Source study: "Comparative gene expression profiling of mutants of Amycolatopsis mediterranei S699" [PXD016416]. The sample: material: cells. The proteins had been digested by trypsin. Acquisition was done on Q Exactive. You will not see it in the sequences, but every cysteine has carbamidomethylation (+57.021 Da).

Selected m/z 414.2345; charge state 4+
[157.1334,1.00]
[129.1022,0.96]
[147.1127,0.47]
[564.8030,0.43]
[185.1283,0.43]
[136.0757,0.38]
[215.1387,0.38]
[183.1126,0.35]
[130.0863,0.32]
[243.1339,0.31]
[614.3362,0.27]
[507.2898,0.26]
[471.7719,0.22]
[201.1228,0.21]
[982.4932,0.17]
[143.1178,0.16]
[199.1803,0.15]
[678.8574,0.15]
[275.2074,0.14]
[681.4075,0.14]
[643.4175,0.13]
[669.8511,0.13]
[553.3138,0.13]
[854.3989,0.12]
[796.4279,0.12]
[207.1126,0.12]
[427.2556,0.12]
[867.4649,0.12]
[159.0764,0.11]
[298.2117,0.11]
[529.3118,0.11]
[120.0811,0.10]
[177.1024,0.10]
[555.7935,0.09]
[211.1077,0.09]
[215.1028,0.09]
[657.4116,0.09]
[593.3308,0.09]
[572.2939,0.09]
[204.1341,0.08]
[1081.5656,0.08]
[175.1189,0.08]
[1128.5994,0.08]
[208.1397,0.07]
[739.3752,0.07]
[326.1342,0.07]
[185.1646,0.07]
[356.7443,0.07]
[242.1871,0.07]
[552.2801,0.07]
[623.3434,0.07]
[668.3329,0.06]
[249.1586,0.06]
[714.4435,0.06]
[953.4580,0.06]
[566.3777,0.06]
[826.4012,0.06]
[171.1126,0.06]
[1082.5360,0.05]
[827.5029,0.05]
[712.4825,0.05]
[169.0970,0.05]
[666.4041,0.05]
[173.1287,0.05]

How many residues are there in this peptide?
It has 15 residues.

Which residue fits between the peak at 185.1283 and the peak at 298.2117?
Delta = 113.0834; match: leucine or isoleucine (L/I) (residue mass 113.0841).

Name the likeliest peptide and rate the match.
ALIEVDADDRPALKK
Conf.: 0.99

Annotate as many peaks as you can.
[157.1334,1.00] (a(2))
[129.1022,0.96] (y(1)-H2O)
[147.1127,0.47] (y(1))
[564.8030,0.43] (y(10)²⁺)
[185.1283,0.43] (b(2))
[136.0757,0.38] (?)
[215.1387,0.38] (int. IE-CO)
[183.1126,0.35] (?)
[130.0863,0.32] (y(1)-NH3)
[243.1339,0.31] (int. IE)
[614.3362,0.27] (y(11)²⁺)
[507.2898,0.26] (y(9)²⁺)
[471.7719,0.22] (y(8)²⁺)
[201.1228,0.21] (?)
[982.4932,0.17] (?)
[143.1178,0.16] (?)
[199.1803,0.15] (?)
[678.8574,0.15] (y(12)²⁺)
[275.2074,0.14] (y(2))
[681.4075,0.14] (?)
[643.4175,0.13] (?)
[669.8511,0.13] (y(12)-H2O²⁺)
[553.3138,0.13] (?)
[854.3989,0.12] (?)
[796.4279,0.12] (?)
[207.1126,0.12] (?)
[427.2556,0.12] (b(4))
[867.4649,0.12] (?)
[159.0764,0.11] (?)
[298.2117,0.11] (b(3))
[529.3118,0.11] (?)
[120.0811,0.10] (?)
[177.1024,0.10] (?)
[555.7935,0.09] (y(10)-H2O²⁺)
[211.1077,0.09] (?)
[215.1028,0.09] (int. VD)
[657.4116,0.09] (?)
[593.3308,0.09] (?)
[572.2939,0.09] (?)
[204.1341,0.08] (?)
[1081.5656,0.08] (?)
[175.1189,0.08] (?)
[1128.5994,0.08] (y(10))
[208.1397,0.07] (?)
[739.3752,0.07] (?)
[326.1342,0.07] (?)
[185.1646,0.07] (?)
[356.7443,0.07] (y(6)²⁺)
[242.1871,0.07] (int. LK)
[552.2801,0.07] (?)
[623.3434,0.07] (b(6)-H2O)
[668.3329,0.06] (?)
[249.1586,0.06] (?)
[714.4435,0.06] (?)
[953.4580,0.06] (?)
[566.3777,0.06] (?)
[826.4012,0.06] (?)
[171.1126,0.06] (?)
[1082.5360,0.05] (?)
[827.5029,0.05] (y(7))
[712.4825,0.05] (y(6))
[169.0970,0.05] (int. PA)
[666.4041,0.05] (?)
[173.1287,0.05] (?)

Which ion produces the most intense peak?
m/z 157.1334 is assigned as a(2), that is, the first 2 residues (AL), charge 1+, minus CO.

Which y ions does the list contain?
y1, y2, y6, y7, y8, y9, y10, y11 and y12.